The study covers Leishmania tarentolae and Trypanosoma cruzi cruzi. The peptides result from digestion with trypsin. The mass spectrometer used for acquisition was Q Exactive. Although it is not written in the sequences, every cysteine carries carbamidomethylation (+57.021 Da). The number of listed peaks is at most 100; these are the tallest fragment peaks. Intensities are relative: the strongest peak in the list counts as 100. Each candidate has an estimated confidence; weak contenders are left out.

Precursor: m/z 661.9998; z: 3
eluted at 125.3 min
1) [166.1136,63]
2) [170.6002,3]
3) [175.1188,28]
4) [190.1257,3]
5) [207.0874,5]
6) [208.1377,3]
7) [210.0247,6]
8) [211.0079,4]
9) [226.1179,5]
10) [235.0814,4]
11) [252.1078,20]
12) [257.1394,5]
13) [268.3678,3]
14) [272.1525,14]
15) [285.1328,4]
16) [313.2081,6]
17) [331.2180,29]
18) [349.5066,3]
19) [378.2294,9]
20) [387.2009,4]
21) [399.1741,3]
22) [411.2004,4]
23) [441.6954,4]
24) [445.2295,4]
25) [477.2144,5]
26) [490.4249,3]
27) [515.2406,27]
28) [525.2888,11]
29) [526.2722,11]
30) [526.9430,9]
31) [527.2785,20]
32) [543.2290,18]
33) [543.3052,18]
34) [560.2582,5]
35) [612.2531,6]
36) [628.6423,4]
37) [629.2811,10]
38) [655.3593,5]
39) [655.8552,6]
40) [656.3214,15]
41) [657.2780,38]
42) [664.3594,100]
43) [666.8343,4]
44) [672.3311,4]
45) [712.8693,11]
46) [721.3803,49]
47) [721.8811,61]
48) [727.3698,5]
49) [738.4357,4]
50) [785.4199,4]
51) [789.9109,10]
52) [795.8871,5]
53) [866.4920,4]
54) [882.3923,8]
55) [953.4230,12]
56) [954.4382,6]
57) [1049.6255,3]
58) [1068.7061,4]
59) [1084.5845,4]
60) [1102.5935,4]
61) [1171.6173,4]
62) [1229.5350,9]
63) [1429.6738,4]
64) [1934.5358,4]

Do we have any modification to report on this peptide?
Affirmative: cyclisation to pyroglutamate on the N-terminus.

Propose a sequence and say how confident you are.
{"[Gln->pyro-Glu]-QFFHNPQAFEVIPDRR": "near certain, 99%"}

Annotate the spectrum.
y1+: 175.12
y2+: 331.22
y2++: 166.11
y4+: 543.31
y4++: 272.15
y6++: 378.23
y9+: 1102.59
y11++: 664.36
y12++: 721.38
y13++: 789.91
y13+++: 526.94
b4+: 543.23
b5+: 657.28
b7+: 882.39
b7++: 441.70
b8+: 953.42
b8++: 477.21
b10+: 1229.54
y2-H2O+: 313.21
y4-H2O+: 525.29
y4-NH3+: 526.27
y6-NH3+: 738.44
y7-H2O+: 866.49
y9-H2O+: 1084.58
y11-H2O++: 655.36
y11-NH3++: 655.86
y12-NH3++: 712.87
a4+: 515.24
a5+: 629.28
prec-NH3+++: 656.32
internal-PQ: 226.12
internal-HN: 252.11
internal-FH-CO: 257.14
internal-FH: 285.13
internal-FHN: 399.17
internal-NPQA: 411.20
internal-PQAFEV: 672.33
y12++ iso1: 721.88